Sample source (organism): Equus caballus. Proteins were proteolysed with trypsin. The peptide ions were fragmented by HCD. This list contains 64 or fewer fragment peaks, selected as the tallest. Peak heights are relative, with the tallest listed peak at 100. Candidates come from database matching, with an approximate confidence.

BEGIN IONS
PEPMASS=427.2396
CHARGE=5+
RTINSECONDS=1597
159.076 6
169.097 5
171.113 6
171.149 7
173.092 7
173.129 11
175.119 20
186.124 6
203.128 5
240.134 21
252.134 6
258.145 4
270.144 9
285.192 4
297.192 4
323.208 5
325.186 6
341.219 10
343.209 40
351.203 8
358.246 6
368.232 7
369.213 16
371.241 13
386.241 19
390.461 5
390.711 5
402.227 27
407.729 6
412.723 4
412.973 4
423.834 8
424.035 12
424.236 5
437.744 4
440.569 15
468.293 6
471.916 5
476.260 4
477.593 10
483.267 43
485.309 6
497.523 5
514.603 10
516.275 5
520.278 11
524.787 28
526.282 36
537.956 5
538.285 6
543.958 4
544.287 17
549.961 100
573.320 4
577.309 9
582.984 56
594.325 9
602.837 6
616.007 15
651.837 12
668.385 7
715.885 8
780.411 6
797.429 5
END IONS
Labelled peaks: y1 175.119 | y3 371.241 | y6++ 343.209 | y7++ 407.729 | y8++ 476.260 | y9++ 524.787 | y10++ 602.837 | y10+++ 402.227 | y11+++ 440.569 | y13+++ 526.282 | y14+++ 549.961 | y15+++ 582.984 | y16+++ 616.007 | b2 186.124 | b4 386.241 | b5 485.309 | y6-NH3 668.385 | y7-NH3 797.429 | y9-NH3++ 516.275 | y10-NH3++ 594.325 | y11-NH3++ 651.837 | y13-NH3++ 780.411 | b2-NH3 169.097 | b3-NH3 270.144 | b4-H2O 368.232 | b4-NH3 369.213 | a4 358.246 | parent-NH3^5 423.834 | int(GT) 159.076 | int(VA) 171.113 | int(EK-H2O) 240.134 | int(EK) 258.145 | parent-NH3^5 isotope 424.035 | parent-NH3^5 2nd isotope 424.236
Rank 1: KGTVVAEKDRPHEGTRPVR
Chance of being right: 99%
Monoisotopic mass: 2131.1610 Da | Error: +0.3 ppm | Matched intensity: 70% | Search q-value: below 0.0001 | Organism: Equus caballus | Observed mass: 2131.162 Da | Order not shown by the fragments: K1-G2, E7-K8, G14-R16, P17-V18